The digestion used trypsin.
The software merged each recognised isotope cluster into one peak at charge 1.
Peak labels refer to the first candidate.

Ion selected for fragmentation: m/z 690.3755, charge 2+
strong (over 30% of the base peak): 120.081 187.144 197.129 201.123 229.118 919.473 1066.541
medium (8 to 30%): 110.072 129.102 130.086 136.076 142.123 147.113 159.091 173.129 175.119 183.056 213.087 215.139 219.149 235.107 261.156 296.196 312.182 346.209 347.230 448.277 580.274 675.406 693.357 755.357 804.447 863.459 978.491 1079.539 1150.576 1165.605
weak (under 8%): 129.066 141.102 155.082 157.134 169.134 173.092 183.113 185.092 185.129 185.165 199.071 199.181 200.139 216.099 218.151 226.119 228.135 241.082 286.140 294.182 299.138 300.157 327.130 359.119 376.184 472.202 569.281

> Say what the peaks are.
- 147.113: y1 +K
- 347.230: y3 +SL
- 448.277: y4 +T
- 675.406: y6 +NI
- 804.447: y7 +E
- 919.473: y8 +N(deam)
- 1066.541: y9 +F
- 1165.605: y10 +V
- 215.139: b2 +IT
- 129.102: y1-18
- 130.086: y1-17
- 197.129: b2-18
- 296.196: b3-18
- 187.144: a2
- 359.119: int. N(deam)EN
- 472.202: int. N(deam)ENI
- 120.081: imm F

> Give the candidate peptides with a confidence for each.
ITVFN(deam)ENITSLK - 99%

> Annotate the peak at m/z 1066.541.
That peak, m/z 1066.541, is y9: the last 9 residues (FNENITSLK), charge 1+.

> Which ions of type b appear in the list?
b2.

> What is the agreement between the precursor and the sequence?
The calculated m/z is 690.3745, so the error is +1.5 ppm.